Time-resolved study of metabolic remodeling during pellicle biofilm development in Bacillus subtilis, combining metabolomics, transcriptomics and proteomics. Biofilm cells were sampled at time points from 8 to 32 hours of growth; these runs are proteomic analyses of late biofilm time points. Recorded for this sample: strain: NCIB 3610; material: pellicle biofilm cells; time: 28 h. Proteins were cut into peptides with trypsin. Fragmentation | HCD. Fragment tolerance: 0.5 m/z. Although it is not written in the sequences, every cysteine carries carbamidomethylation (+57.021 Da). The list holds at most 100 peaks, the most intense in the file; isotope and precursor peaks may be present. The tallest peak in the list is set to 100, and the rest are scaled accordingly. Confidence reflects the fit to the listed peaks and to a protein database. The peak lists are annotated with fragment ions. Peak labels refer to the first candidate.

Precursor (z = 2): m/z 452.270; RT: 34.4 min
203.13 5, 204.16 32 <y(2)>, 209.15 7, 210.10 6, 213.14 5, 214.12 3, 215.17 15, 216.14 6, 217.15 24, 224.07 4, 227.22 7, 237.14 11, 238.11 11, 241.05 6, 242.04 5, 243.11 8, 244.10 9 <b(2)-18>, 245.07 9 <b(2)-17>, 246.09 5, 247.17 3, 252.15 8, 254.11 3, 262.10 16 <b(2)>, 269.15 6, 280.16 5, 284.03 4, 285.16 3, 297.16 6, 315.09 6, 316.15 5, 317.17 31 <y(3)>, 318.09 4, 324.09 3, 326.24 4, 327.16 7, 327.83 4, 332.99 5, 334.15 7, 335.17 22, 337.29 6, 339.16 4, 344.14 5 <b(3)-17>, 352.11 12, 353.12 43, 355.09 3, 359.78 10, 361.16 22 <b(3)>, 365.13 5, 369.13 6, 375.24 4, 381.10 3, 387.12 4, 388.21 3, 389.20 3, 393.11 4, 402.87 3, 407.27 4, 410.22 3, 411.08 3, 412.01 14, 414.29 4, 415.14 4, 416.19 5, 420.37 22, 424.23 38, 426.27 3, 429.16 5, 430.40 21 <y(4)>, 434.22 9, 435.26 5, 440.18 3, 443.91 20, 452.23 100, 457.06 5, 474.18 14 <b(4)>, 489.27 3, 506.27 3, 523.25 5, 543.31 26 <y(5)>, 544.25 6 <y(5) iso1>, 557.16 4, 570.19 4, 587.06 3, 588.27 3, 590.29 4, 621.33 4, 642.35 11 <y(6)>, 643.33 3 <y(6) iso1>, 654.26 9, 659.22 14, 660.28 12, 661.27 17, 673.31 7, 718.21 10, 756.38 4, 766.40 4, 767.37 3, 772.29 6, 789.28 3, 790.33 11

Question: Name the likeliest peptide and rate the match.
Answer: M(+15.99)NVLIIGK - almost certain, 99%

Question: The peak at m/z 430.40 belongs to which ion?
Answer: m/z 430.40 = y(4); the last 4 residues (IIGK), charge 1+.

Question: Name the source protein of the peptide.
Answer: Phosphoribosylamine--glycine ligase (purD, P12039), residues 1 to 8.

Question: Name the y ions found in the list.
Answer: y2, y3, y4, y5 and y6.